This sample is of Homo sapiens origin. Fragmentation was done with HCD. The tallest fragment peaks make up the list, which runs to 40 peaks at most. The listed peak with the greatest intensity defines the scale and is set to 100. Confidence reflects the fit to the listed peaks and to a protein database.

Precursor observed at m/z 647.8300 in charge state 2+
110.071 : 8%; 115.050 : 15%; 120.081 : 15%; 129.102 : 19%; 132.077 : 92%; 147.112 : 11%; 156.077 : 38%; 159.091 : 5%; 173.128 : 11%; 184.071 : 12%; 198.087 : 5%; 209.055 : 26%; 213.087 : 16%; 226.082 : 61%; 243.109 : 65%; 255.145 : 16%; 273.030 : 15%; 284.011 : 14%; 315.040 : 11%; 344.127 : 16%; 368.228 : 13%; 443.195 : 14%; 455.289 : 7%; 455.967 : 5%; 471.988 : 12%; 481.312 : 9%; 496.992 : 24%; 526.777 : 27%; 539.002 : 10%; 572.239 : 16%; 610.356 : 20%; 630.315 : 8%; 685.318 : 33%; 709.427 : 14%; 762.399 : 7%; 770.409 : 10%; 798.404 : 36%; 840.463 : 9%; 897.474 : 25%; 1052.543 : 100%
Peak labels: [(156.08, "y1 +H"), (255.15, "y2 +V"), (368.23, "y3 +L"), (481.31, "y4 +L"), (610.36, "y5 +E"), (709.43, "y6 +V"), (840.46, "y7 +M"), (1052.54, "y9 +PD"), (526.78, "y9++"), (243.11, "b2 +NQ"), (226.08, "b2-NH3"), (213.09, "int PD"), (344.13, "int PDM"), (443.20, "int PDMV"), (455.29, "int VELL"), (572.24, "int PDMVE"), (685.32, "int PDMVEL"), (110.07, "imm. H")]
Candidate sequences:
- NQPDMVELLVH	high, 99%
Mods: none
Chemical formula: C56H91N15O18S
Monoisotopic mass: 1293.6387 Da
Precursor error: +5.2 ppm
Matched intensity: 56%
Bond coverage: 8 of 10
Protein's organism: Homo sapiens
Residues whose order the peaks leave open: N1-Q2, P3-D4